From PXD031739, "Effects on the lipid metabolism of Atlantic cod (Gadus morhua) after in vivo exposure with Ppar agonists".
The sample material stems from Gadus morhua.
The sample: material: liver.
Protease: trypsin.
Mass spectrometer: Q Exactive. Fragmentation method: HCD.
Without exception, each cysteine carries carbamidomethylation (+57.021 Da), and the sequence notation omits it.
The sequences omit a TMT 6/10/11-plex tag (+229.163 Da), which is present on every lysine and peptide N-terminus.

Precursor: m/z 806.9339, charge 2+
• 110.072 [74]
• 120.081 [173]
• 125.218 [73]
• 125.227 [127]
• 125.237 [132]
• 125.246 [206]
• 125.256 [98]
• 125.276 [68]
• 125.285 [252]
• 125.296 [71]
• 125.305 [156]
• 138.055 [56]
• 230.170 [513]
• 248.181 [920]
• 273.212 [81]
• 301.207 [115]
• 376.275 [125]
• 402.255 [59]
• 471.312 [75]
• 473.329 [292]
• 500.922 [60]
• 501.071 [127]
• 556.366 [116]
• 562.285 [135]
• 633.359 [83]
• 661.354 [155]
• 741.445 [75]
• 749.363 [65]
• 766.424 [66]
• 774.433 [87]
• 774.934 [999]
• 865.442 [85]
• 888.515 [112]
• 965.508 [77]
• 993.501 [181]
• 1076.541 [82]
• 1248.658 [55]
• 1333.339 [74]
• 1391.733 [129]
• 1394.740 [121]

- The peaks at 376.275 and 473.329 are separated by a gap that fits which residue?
  Here the gap is 97.054, a match for proline (P) with its residue mass of 97.053.

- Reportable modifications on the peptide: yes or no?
  Yes. Modification(s): oxidation on M8.

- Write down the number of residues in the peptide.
  Its length is 10 residues.

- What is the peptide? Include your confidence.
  {"ATCVFGQM(+15.99)PK": 0.99}

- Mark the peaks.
  774.934 precursor-CH4SO++; 230.170 intact tag; 473.329 y2; 993.501 b7; 120.081 immonium F; 661.354 b4; 562.285 b3; 376.275 y1; 556.366 y3-CH4SO; 301.207 b1; 888.515 y6-CH4SO; 865.442 b6; 633.359 a4; 1076.541 b8-CH4SO; 273.212 a1; 965.508 a7; 741.445 y5-CH4SO; 402.255 b2; 1248.658 y9-CH4SO

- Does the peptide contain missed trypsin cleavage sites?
  The peptide contains none.